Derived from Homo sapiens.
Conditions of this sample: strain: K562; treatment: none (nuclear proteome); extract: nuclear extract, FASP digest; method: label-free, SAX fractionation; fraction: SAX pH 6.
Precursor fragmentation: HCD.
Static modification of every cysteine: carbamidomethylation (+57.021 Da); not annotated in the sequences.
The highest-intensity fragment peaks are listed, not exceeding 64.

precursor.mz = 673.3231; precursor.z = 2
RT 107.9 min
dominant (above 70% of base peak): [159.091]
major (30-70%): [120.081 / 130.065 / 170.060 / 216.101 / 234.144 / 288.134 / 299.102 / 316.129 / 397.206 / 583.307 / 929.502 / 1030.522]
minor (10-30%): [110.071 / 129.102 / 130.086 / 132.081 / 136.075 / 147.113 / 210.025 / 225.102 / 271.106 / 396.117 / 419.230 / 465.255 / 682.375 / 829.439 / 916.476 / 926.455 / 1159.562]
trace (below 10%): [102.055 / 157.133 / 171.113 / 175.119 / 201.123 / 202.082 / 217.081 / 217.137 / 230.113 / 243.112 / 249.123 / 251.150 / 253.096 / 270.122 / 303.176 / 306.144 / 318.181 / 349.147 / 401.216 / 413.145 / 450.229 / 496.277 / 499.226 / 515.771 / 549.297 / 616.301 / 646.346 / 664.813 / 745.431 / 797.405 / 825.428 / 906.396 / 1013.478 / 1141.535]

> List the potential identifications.
WENSFVSVYSK
Reliability: 99%

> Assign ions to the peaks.
147.113 -> y1, 234.144 -> y2, 397.206 -> y3, 496.277 -> y4, 583.307 -> y5, 682.375 -> y6, 829.439 -> y7, 916.476 -> y8, 1030.522 -> y9, 1159.562 -> y10, 316.129 -> b2, 129.102 -> y1-H2O, 130.086 -> y1-NH3, 450.229 -> y8-NH3 2+, 413.145 -> b3-NH3, 288.134 -> a2, 664.813 -> p-NH3 2+, 202.082 -> int. NS, 102.055 -> immonium E, 120.081 -> immonium F, 136.075 -> immonium Y, 159.091 -> immonium W

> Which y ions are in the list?
y1, y2, y3, y4, y5, y6, y7, y8, y9 and y10.